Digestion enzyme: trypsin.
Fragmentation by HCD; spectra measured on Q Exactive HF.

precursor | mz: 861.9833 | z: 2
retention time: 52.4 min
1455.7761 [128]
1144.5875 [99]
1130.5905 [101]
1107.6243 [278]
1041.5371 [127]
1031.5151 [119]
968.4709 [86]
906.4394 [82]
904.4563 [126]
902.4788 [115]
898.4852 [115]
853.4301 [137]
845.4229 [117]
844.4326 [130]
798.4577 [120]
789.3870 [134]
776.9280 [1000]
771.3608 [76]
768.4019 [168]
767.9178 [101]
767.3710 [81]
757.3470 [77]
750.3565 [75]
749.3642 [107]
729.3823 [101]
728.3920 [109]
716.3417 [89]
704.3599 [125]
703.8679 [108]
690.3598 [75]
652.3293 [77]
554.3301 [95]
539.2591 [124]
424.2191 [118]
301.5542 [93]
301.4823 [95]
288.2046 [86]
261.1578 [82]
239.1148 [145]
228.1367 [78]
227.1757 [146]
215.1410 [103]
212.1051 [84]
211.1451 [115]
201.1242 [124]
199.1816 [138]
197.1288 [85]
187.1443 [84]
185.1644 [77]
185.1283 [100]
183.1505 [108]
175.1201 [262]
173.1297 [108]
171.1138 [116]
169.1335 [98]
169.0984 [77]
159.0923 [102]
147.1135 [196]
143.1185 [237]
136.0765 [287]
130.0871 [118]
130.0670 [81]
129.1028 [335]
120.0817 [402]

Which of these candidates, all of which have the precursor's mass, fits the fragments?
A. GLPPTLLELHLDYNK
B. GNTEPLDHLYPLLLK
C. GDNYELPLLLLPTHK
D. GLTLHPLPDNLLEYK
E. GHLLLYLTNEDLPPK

(A)

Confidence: confident, 99%
Assignments: {"y1": 147.1135, "y2": 261.1578, "y3": 424.2191, "y5": 652.3293, "y6": 789.3870, "y7": 902.4788, "y8": 1031.5151, "y9": 1144.5875, "y12": 1455.7761, "y12(2+)": 728.3920, "y13(2+)": 776.9280, "b2": 171.1138, "y1-H2O": 129.1028, "y1-NH3": 130.0871, "y13-H2O(2+)": 767.9178, "y13-NH3(2+)": 768.4019, "a2": 143.1185, "Imm-Y": 136.0765}